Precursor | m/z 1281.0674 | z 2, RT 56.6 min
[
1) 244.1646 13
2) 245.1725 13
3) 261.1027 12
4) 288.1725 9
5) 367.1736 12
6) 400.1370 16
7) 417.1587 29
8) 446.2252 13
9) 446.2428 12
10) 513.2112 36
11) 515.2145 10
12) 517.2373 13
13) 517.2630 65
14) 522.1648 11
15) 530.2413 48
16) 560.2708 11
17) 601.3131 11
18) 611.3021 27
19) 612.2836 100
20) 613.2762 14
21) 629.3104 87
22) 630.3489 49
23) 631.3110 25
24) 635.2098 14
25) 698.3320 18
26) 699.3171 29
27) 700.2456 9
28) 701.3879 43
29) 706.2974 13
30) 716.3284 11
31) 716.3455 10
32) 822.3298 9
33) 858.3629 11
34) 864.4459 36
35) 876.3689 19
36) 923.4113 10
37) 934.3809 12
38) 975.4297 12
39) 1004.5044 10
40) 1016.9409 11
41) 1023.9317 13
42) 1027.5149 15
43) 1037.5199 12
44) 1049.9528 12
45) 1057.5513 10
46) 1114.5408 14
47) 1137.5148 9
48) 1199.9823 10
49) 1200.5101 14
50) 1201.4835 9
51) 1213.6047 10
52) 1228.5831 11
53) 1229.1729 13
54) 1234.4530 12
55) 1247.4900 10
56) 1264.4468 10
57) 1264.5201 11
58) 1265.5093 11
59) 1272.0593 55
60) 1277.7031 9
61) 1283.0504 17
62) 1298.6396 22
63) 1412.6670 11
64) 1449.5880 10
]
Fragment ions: y2 at 244.1646; y4 at 446.2252; y5 at 517.2630; y6 at 630.3489; y7 at 701.3879; y8 at 864.4459; y9 at 1027.5149; y10 at 1114.5408; y12 at 1298.6396; y13 at 1412.6670; y17^2+ at 923.4113; b4 at 530.2413; b5 at 629.3104; b6 at 716.3455; b7 at 876.3689; b4-NH3 at 513.2112; b5-H2O at 611.3021; b5-NH3 at 612.2836; b6-H2O at 698.3320; b6-NH3 at 699.3171; b7-H2O at 858.3629; a5 at 601.3131; prec-H2O^2+ at 1272.0593
Suggested sequence: QC[+71.0371]QVVSC[+57.0215]TGDNPSSYYALASDPK [70%]
Measured neutral mass: 2560.120 Da

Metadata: The sample was sourced from Adineta vaga. Sample details: material: whole animal soluble protein extract. Proteins were cut into peptides with trypsin. What were the spectra measured on? timsTOF Pro.